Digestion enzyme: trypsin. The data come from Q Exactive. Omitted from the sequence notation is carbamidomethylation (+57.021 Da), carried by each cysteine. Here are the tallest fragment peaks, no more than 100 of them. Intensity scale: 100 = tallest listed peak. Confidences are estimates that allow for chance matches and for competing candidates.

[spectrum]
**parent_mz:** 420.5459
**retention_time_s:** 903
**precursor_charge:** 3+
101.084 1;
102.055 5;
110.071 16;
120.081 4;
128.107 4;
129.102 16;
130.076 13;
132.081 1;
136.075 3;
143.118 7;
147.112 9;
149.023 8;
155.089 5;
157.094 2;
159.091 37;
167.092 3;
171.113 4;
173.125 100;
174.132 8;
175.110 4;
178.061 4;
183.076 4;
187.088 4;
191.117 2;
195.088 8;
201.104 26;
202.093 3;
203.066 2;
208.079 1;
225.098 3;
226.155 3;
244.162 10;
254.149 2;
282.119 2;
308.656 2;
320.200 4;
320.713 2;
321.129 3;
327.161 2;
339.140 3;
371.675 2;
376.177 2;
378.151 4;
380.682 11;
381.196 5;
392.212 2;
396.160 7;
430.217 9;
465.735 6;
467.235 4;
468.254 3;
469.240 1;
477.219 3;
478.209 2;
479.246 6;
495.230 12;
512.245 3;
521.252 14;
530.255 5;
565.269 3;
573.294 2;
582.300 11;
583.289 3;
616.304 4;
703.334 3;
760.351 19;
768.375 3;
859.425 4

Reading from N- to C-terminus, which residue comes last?
That is lysine (K).

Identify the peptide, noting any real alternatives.
SIEAVGSHSGSTK, probability 99%

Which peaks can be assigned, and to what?
a2 at 173.125; y8 at 760.351; y1-18 at 129.102; imm H at 110.071; y11-18(2+) at 521.252; y8(2+) at 380.682; y1 at 147.112; y9(2+) at 430.217; internal AV-28 at 143.118; y10(2+) at 465.735; y5 at 479.246; imm E at 102.055; y11(2+) at 530.255; y6 at 616.304; y9 at 859.425; internal AV at 171.113; internal SH at 225.098; y7 at 703.334; y6(2+) at 308.656; y8-18(2+) at 371.675; y4 at 392.212
Probable second peptide in the scan: GHSNVWNSHPK (3+), giving b2 at 195.088; b3 at 282.119; b4 at 396.160; y4 at 468.254; b5 at 495.230; y5 at 582.300; y6 at 768.375